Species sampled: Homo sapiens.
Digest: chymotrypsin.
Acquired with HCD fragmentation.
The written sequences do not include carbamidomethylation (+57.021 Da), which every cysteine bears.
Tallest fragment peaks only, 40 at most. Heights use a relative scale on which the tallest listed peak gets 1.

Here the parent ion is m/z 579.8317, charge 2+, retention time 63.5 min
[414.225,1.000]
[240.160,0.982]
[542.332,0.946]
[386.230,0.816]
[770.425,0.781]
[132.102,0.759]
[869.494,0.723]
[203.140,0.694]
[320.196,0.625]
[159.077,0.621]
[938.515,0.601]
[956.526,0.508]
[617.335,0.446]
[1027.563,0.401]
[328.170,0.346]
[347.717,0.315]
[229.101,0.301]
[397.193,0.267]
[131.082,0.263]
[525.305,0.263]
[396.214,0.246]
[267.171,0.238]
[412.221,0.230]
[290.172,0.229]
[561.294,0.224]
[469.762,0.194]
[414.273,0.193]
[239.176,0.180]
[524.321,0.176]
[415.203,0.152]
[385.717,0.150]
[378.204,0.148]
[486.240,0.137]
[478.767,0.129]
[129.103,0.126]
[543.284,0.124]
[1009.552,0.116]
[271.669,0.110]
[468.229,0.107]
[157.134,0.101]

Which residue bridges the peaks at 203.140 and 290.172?
The gap equals 87.032 and corresponds to serine (S), which has a residue mass of 87.032.

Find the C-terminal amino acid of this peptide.
Leucine or isoleucine (L/I).

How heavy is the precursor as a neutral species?
1157.649 Da, found by subtracting 1.00728 from the m/z and multiplying the difference by 2.

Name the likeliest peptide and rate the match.
KTALQPMVSAL 0.99

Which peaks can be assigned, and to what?
b5	542.332
b7	770.425
y1	132.102
b8	869.494
y2	203.140
b6(2+)	320.196
internal SA	159.077
b9-H2O	938.515
b9	956.526
y6	617.335
b10	1027.563
internal PMV	328.170
internal PM	229.101
internal SA-CO	131.082
b5-NH3	525.305
y3	290.172
b9-H2O(2+)	469.762
b4	414.273
b5-H2O	524.321
internal PMVS	415.203
b7(2+)	385.717
internal PMVSA	486.240
b9(2+)	478.767
b10-H2O	1009.552
b5(2+)	271.669

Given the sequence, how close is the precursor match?
Calc. m/z 579.8312, error +0.9 ppm.

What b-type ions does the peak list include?
b4, b5, b6, b7, b8, b9 and b10.